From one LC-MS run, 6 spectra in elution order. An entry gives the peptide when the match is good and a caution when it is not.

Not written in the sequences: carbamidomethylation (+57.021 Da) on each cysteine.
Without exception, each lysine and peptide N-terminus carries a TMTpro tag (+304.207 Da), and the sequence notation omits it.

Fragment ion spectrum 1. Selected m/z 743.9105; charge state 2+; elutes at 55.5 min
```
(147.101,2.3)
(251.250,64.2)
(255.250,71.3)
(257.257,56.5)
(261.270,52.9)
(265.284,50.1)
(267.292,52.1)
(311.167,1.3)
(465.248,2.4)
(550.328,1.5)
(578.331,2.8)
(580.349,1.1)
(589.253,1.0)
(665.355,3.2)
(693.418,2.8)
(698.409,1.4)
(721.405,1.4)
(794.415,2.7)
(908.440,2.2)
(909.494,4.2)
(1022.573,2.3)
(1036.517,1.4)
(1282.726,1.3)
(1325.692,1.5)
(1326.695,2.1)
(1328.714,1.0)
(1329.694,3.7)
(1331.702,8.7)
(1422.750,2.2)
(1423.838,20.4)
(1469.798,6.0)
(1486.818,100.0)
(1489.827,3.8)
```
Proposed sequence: CISENQK (90%)
Modified residues: only the fixed ones | Bond coverage: 6 of 6 | Species: Cricetulus griseus | Measured neutral mass: 1485.806 Da
Assignments: 693.418 y3 | 909.494 y5 | 1022.573 y6 | 465.248 b1 | 578.331 b2 | 665.355 b3 | 794.415 b4 | 908.440 b5 | 1036.517 b6 | 550.328 a2 | 1486.818 parent

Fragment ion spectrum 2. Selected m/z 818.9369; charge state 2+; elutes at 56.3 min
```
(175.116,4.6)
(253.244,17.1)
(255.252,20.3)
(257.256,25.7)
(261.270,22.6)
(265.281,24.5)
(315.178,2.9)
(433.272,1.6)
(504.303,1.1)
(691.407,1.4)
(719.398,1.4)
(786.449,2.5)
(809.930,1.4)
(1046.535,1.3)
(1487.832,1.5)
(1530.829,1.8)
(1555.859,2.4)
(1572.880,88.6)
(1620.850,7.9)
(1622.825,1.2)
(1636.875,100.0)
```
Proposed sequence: QASQGM(ox)VGQLAAR (90%)
Modified residues: oxidation on M6 | Bond coverage: 5 of 12 | Measured neutral mass: 1635.859 Da
Assignments: 175.116 y1 | 1046.535 y10 | 433.272 b1 | 504.303 b2 | 719.398 b4 | 809.930 parent-H2O²⁺ | 1636.875 parent

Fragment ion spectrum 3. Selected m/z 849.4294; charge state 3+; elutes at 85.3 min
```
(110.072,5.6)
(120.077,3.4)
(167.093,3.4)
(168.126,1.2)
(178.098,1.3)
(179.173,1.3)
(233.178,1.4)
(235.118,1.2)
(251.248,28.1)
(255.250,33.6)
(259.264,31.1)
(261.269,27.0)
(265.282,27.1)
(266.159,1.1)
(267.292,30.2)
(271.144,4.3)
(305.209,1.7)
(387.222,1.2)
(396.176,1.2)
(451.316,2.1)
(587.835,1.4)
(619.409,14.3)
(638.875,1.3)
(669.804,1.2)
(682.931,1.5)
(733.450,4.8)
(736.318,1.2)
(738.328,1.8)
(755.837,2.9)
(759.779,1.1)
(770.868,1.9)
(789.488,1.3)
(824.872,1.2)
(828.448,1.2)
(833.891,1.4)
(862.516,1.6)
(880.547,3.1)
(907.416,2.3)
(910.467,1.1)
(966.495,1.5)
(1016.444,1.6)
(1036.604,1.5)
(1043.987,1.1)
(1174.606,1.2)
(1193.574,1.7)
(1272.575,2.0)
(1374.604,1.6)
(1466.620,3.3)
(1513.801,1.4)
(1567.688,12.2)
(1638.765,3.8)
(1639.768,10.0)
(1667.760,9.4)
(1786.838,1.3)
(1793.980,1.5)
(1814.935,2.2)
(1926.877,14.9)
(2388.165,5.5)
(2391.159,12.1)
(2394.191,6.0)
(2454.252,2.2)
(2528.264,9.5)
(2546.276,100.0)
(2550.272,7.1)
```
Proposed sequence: CYVCEQQTHGVFNPAK (90%)
Modified residues: only the fixed ones | Bond coverage: 9 of 15 | Species: Cricetulus griseus | Measured neutral mass: 2545.266 Da
Assignments: 451.316 y1 | 619.409 y3 | 733.450 y4 | 1036.604 y7 | 910.467 y13²⁺ | 1016.444 b5 | 1272.575 b7 | 755.837 b9²⁺ | 1567.688 b10 | 833.891 b11²⁺ | 907.416 b12²⁺ | 1513.801 y11-NH3 | 824.872 b11-H2O²⁺ | 2546.276 parent | 110.072 imm H

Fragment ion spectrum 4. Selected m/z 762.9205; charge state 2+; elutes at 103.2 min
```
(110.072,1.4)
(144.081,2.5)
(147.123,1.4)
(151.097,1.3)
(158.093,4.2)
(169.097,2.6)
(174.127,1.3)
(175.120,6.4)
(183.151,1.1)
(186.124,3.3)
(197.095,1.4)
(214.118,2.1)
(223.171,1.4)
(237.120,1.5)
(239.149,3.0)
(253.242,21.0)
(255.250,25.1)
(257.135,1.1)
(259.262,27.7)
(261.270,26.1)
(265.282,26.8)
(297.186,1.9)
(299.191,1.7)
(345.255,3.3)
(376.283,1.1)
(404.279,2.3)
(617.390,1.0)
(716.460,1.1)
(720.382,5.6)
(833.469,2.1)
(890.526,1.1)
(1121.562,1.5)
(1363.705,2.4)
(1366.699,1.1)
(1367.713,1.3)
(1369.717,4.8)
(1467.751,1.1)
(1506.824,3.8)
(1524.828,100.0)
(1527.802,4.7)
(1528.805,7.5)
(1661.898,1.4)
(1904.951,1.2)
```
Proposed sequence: VVNVSSMESLR (90%)
Modified residues: only the fixed ones | Bond coverage: 5 of 10 | Measured neutral mass: 1523.826 Da
Assignments: 175.120 y1 | 1121.562 y10 | 404.279 b1 | 617.390 b3 | 716.460 b4 | 890.526 b6 | 158.093 y1-NH3 | 376.283 a1 | 1524.828 parent

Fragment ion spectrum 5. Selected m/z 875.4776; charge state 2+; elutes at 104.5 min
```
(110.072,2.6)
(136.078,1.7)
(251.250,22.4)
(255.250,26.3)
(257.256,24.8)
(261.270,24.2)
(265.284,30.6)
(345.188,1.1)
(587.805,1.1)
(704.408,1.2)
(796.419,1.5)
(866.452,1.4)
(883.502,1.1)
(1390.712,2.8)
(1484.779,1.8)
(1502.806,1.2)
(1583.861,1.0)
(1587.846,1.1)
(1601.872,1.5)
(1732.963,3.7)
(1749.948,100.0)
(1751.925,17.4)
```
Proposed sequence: AYEQAGMMLK (60%)
Measured neutral mass: 1748.941 Da
Assignments: 883.502 y5 | 796.419 b4 | 1749.948 parent | 136.078 imm Y

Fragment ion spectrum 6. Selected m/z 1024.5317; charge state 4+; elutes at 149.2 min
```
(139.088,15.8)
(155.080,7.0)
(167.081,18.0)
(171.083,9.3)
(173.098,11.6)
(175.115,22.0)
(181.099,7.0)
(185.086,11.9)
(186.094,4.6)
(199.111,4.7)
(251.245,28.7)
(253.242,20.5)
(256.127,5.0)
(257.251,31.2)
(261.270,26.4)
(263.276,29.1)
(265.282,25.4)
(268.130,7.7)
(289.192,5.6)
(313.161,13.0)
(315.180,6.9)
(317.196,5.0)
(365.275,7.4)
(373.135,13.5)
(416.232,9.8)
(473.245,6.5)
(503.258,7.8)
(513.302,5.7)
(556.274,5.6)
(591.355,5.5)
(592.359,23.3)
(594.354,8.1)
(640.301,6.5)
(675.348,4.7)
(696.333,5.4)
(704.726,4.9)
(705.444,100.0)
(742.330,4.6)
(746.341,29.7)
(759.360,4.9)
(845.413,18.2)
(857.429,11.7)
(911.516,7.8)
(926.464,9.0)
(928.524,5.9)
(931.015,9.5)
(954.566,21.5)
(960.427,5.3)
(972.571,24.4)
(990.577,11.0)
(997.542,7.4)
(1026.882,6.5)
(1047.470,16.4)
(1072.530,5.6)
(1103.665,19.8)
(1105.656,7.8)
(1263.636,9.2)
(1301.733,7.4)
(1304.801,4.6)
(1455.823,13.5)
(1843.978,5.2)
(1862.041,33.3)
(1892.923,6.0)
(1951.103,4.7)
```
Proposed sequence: STVLPSTLPTTATTNAVSVVSSVDSTQVSDVGGESPGSR (90%)
Modified residues: only the fixed ones | Bond coverage: 10 of 38 | Species: Cricetulus griseus | Measured neutral mass: 4094.098 Da
Assignments: 416.232 y4 | 503.258 y5 | 746.341 y8 | 845.413 y9 | 960.427 y10 | 1047.470 y11 | 592.359 b3 | 705.444 b4 | 990.577 b7 | 1103.665 b8 | 972.571 b7-H2O | 1455.823 b12-H2O | 1843.978 b16-NH3

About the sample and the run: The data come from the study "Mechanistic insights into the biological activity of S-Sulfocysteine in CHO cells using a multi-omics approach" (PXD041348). Biological source: Cricetulus griseus. Cell pellets lysed in RIPA, reduced/alkylated, on-bead trypsin digestion (KingFisher), TMTpro 16plex labeling, mixed, high-pH reversed-phase fractionation; nanoLC on Aurora C18 column with timsTOF Pro in DDA-PASEF positive mode. The sample: run type: fraction series; strain: CHO-K1 GS; material: cells; extract: tryptic peptides, high pH reversed-phase fraction; fraction: fraction 3. Digestion protease: trypsin. Source instrument: timsTOF Pro.